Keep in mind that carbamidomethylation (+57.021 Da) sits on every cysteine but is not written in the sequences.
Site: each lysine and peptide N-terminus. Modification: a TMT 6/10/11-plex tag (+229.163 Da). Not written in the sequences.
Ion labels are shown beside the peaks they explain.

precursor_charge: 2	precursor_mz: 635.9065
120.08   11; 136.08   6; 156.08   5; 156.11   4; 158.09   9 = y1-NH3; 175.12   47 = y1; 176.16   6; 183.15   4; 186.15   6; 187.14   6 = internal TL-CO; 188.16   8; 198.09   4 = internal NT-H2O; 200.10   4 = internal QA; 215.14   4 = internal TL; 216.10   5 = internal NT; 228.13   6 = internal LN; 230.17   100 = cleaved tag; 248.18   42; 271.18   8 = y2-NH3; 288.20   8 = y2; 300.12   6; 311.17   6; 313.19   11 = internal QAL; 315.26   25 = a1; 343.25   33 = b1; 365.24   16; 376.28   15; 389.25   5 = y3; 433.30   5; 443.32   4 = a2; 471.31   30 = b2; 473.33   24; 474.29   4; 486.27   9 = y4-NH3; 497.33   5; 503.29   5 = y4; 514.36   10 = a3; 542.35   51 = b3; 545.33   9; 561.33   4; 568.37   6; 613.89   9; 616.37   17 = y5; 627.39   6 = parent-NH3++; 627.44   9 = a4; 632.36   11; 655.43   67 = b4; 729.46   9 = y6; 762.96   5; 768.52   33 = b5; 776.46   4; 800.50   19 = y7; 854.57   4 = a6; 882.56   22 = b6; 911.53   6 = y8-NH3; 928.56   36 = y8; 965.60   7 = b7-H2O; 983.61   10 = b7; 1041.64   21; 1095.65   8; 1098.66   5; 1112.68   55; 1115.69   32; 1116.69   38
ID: LQALLNTLR (prob. 99%)
Molecular formula: C54[13C]4H104N15[15N]O15 | Matched intensity: 62% | Precursor neutral mass: 1269.798 Da | Order not fixed by the main ion series: none

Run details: The specimen is from Rattus norvegicus. Sample details: material: whole brain. The protease here was trypsin. How were the spectra acquired? On Orbitrap Fusion, using HCD.